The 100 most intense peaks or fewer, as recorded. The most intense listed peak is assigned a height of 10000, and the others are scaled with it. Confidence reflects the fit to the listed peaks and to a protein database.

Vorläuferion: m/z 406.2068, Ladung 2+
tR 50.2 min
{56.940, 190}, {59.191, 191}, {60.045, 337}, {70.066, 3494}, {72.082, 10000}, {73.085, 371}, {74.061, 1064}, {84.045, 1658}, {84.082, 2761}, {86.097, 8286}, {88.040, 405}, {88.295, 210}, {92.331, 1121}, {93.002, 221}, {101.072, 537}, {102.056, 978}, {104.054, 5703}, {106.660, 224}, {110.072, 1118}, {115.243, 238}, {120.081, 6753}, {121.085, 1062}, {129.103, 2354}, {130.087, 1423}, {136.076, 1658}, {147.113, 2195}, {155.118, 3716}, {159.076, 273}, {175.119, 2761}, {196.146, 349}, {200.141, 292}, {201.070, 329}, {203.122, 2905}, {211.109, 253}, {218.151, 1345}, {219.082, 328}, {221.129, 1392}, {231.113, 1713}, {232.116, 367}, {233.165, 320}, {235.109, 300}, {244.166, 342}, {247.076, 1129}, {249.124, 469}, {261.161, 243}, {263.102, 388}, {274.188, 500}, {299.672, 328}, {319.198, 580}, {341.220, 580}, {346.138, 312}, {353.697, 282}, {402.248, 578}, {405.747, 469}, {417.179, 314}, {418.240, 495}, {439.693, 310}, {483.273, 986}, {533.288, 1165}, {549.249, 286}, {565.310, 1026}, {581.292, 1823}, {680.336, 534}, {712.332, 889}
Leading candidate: VMDFTAK
Reliability: very high, 99%
Modified residues: none
Molecular formula: C36H58N8O11S
Mass error: +5.5 ppm
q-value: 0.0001
Protein match: Non-SMC condensin I complex, subunit G (Ncapg, E9PWG6)
Species: Mus musculus
Peak assignments: [(72.082, "imm(V)"), (120.081, "imm(F)"), (104.054, "imm(M)"), (203.122, "a2"), (84.082, "imm(K-NH3)"), (129.103, "y1-H2O"), (147.113, "y1"), (581.292, "y5"), (231.113, "b2"), (130.087, "y1-NH3"), (221.129, "FT-CO internal"), (218.151, "y2"), (247.076, "MD internal"), (74.061, "imm(T)"), (121.085, "imm(F) 13C"), (712.332, "y6"), (319.198, "y3"), (249.124, "FT internal"), (88.040, "imm(D)"), (263.102, "DF internal"), (73.085, "imm(V) 13C"), (232.116, "b2 13C"), (346.138, "b3"), (235.109, "DF-CO internal"), (200.141, "y2-H2O")]

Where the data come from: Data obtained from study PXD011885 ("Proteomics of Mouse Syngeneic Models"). Sample origin: Mus musculus. Sample conditions: strain: EL4; tumor type: T cell lymphoma; extract: membrane-enriched fraction. Digestion: trypsin. Instrument used: Q Exactive. Fragmentation used: HCD.